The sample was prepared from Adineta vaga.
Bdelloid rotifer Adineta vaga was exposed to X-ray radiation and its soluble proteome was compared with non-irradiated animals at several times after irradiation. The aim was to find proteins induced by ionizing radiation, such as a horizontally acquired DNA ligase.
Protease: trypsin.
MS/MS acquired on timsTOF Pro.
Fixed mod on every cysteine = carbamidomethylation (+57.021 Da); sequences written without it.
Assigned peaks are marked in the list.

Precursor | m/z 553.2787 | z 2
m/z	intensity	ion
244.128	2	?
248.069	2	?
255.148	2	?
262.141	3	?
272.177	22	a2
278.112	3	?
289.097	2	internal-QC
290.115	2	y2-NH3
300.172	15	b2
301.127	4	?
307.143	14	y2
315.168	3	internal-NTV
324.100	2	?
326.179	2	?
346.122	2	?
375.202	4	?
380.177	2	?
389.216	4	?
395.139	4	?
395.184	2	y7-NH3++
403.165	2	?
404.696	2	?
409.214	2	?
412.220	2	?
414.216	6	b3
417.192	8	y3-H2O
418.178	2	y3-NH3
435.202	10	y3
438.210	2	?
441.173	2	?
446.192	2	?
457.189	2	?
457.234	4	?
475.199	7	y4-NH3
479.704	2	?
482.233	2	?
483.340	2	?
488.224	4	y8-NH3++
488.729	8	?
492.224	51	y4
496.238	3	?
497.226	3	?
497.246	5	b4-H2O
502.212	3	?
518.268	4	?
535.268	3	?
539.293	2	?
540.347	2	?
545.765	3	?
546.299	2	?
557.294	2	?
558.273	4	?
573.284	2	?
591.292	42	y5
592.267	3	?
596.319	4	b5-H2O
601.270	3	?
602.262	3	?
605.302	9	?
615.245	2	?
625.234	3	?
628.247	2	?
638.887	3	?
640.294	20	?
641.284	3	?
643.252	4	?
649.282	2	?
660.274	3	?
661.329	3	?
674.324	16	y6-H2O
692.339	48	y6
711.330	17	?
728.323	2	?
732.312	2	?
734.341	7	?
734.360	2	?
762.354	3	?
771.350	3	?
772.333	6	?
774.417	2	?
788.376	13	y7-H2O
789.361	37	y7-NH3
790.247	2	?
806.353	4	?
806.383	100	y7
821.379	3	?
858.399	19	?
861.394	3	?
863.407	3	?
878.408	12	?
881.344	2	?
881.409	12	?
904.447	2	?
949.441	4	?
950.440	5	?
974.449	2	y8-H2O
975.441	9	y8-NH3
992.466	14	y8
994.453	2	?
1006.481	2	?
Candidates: {"LWNTVGQCK": "99%"}
Matched intensity: 60% | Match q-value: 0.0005